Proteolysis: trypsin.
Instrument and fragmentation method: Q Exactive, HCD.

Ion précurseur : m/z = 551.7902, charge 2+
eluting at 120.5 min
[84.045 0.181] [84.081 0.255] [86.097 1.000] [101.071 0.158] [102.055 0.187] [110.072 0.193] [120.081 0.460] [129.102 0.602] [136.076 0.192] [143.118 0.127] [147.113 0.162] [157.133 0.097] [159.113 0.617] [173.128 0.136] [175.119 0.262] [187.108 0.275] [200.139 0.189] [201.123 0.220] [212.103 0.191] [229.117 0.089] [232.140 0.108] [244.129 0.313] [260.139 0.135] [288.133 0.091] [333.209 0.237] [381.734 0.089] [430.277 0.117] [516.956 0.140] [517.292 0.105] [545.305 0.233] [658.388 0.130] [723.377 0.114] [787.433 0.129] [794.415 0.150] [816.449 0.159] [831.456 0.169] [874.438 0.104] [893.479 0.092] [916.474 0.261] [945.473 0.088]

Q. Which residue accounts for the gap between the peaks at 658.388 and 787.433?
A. Here the gap is 129.045, a match for glutamate (E) with its residue mass of 129.043.

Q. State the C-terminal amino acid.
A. Arginine, i.e. R.

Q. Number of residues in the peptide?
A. Residue count: 10.

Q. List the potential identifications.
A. SVEEIDAALR
Confidence: 0.99
Alternative assignments: none found

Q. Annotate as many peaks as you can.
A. y1 = 175.119, y4 = 430.277, y5 = 545.305, y6 = 658.388, y7 = 787.433, y8 = 916.474, b2 = 187.108, a2 = 159.113, imm. E-H2O = 84.045, imm. L/I = 86.097, imm. E = 102.055

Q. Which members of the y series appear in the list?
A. y1, y4, y5, y6, y7 and y8.

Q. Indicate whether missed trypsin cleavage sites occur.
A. Count: 0.

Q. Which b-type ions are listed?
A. b2.